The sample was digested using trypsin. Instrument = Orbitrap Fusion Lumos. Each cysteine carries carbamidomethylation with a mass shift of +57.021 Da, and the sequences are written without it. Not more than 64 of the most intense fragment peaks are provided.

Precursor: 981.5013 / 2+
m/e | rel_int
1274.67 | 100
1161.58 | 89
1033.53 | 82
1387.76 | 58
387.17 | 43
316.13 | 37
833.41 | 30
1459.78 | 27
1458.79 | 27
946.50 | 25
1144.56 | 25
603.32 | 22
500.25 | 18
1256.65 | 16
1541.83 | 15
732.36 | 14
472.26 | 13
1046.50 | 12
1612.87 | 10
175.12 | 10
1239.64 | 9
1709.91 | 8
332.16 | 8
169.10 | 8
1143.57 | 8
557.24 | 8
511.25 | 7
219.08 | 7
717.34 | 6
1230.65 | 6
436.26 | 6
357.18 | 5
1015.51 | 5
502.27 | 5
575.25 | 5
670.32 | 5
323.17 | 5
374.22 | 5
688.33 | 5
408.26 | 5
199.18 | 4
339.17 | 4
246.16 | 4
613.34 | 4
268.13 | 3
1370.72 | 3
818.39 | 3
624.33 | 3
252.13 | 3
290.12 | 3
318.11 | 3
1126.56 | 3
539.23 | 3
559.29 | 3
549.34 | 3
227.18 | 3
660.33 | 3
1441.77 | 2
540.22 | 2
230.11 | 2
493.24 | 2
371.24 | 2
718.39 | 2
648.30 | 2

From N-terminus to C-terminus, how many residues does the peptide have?
Its length is 18 residues.

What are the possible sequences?
TSPAM(+15.99)AILQSLTETQQAR
ID confidence: firm, 99%
Other contenders: none

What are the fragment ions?
1274.67 → y11
1161.58 → y10
1033.53 → y9
1387.76 → y12
387.17 → int PAM(+15.99)A
316.13 → int PAM(+15.99)
833.41 → y7
1459.78 → y13 M+1
1458.79 → y13
946.50 → y8
1144.56 → y10-NH3
603.32 → y5
500.25 → int PAM(+15.99)AI
1256.65 → y11-H2O
1541.83 → y14-CH4SO
732.36 → y6
1612.87 → y15-CH4SO
175.12 → y1
1709.91 → y16-CH4SO
332.16 → int M(+15.99)AI
169.10 → int PA
1143.57 → y10-H2O
557.24 → b6-H2O
511.25 → b6-CH4SO
219.08 → int AM(+15.99)
1230.65 → b12
357.18 → b4
1015.51 → y9-H2O
502.27 → y4
575.25 → b6
670.32 → b7-H2O
374.22 → y3
688.33 → b7
199.18 → int IL-CO
339.17 → b4-H2O
246.16 → y2
613.34 → int PAM(+15.99)AIL
268.13 → b3-H2O
1370.72 → y12-NH3
290.12 → int AM(+15.99)A
227.18 → int IL
1441.77 → y13-NH3
230.11 → int TQ

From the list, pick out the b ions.
b4, b6, b7 and b12.

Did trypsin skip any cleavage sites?
Count: 0.